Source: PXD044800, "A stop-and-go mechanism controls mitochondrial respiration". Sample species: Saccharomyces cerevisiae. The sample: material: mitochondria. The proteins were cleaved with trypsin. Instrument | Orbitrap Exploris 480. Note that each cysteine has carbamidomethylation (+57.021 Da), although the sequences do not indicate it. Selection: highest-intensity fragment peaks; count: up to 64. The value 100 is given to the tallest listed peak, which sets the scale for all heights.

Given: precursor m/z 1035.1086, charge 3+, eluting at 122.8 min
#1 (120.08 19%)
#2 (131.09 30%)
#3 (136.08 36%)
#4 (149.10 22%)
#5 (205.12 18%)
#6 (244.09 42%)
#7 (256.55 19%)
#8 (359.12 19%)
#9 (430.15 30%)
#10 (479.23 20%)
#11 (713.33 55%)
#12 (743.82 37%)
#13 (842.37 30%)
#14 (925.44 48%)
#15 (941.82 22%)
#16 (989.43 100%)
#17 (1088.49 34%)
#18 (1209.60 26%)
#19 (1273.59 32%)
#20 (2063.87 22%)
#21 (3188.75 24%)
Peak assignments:
* 120.08 = imm F
* 136.08 = imm Y
* 244.09 = b2
* 359.12 = b3
* 430.15 = b4
* 479.23 = y4
* 713.33 = y6
* 842.37 = y7
* 925.44 = y8-CH4SO
* 989.43 = y8
* 1088.49 = y9
* 1273.59 = y11
Interpretation: NEDACSFTLYGDGASNQGQVFESFNM[+15.9949]AK (prob. 90%)
Modifications: oxidation on M26
Precursor error: +2.2 ppm
Explained intensity: 68%
Observed mass: 3102.304 Da
Residues the ladder does not order: N1-E2, C5-Q17, G18-Q19, S23-F24, N25-K28